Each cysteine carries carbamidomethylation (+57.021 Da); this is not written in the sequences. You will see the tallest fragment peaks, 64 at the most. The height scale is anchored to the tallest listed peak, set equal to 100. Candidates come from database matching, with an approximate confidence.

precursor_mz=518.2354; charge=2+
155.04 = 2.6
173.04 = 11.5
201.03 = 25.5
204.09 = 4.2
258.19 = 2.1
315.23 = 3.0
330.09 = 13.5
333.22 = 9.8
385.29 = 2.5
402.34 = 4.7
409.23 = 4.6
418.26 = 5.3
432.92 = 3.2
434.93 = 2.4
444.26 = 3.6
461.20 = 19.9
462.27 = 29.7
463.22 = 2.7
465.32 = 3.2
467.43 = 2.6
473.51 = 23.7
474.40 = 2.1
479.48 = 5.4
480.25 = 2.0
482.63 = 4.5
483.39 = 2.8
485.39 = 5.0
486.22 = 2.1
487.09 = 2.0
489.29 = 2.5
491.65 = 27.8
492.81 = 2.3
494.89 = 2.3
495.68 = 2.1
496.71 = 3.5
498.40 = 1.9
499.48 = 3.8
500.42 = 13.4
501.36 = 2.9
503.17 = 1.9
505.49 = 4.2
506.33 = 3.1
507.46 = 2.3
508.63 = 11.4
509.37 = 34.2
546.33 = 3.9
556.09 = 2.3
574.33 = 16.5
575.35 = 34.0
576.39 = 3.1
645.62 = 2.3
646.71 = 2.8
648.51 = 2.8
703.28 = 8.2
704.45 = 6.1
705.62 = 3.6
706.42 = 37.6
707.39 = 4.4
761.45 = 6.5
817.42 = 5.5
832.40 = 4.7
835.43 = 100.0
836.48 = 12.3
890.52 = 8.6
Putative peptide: AEEMIEEGK (confidence 0.99)
Modified residues: none; Elemental formula: C42H70N10O18S; Calculated mass: 1034.4590 Da; Error: -2.7 ppm; Bonds covered: 6 of 8; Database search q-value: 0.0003; Source protein: Transaldolase (tal, P19669); Location: 64-72; Measured neutral mass: 1034.456 Da; Residues whose order the peaks leave open: A1-E2, G8-K9
Explained peaks:
- 173.04: a2
- 201.03: b2
- 204.09: y2
- 315.23: y3-H2O
- 330.09: b3
- 333.22: y3
- 418.26: y7++
- 444.26: y4-H2O
- 461.20: b4
- 462.27: y4
- 463.22: y4 M+1
- 509.37: precursor-H2O++
- 546.33: a5
- 574.33: b5
- 575.35: y5
- 576.39: y5 M+1
- 703.28: b6
- 706.42: y6
- 707.39: y6 M+1
- 817.42: y7-H2O
- 832.40: b7
- 835.43: y7
- 836.48: y7 M+1

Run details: The material is from Bacillus subtilis subsp. subtilis str. 168. Digestion was done with trypsin. Frag. method: CID. The fragment scans are low resolution (about ±0.5 m/z).